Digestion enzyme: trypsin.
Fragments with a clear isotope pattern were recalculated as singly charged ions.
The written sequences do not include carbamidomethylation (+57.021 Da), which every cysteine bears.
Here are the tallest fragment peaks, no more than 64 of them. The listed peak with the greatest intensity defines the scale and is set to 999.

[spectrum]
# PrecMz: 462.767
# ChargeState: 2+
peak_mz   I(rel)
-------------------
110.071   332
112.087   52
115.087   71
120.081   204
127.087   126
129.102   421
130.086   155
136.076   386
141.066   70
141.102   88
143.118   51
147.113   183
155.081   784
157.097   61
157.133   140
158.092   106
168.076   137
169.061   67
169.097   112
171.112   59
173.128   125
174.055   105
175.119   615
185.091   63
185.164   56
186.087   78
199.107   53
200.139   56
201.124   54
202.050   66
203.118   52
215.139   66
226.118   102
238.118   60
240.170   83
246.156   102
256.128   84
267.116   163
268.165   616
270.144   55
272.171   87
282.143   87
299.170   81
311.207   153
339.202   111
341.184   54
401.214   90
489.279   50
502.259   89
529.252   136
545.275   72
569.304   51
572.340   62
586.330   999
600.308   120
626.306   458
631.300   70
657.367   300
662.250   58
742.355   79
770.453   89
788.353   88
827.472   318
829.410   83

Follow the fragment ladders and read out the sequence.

Given a precursor m/z of 462.767 and a charge of 2+, the neutral mass equals 923.519 Da.

y fragments, read from the C-terminus, starting with one water and one proton (19.018):
y1 175.119: +156.101 = R
y2 246.156: +71.037 = A
y? 489.279: +243.123 = a gap, perhaps D + K, or R + S
y? 586.330: +97.051 = P
y? 657.367: +71.037 = A
y? 770.453: +113.086 = L/I
y? 827.472: +57.019 = G
Delta (MH+ - last y): 97.05 = P

b series from the N-terminal end, starting value H+ (1.007):
b2 155.081: +154.074 = a gap, perhaps G + P
b3 268.165: +113.084 = L/I
b4 339.202: +71.037 = A

Putting the steps together: PGLAP<gap 243.123>AR. This is not a full sequence. L stands for leucine or isoleucine, which have the same mass.

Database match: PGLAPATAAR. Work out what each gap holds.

ATA accounts for the 243.123 gap (calc. 243.122).
Total: 923.519 Da calculated, 923.519 Da from the precursor.

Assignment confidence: 0.99
Labelled peaks: 112.087 -> imm. R-NH3; 127.087 -> a2; 141.102 -> internal-AP-CO; 143.118 -> internal-GL-CO; 155.081 -> b2; 158.092 -> y1-NH3; 169.097 -> internal-AP; 171.112 -> internal-GL; 175.119 -> y1; 240.170 -> a3; 246.156 -> y2; 268.165 -> b3; 270.144 -> internal-PAT; 311.207 -> a4; 339.202 -> b4; 341.184 -> internal-APAT; 401.214 -> y4-NH3; 489.279 -> y5; 569.304 -> y6-NH3; 586.330 -> y6; 657.367 -> y7; 770.453 -> y8; 827.472 -> y9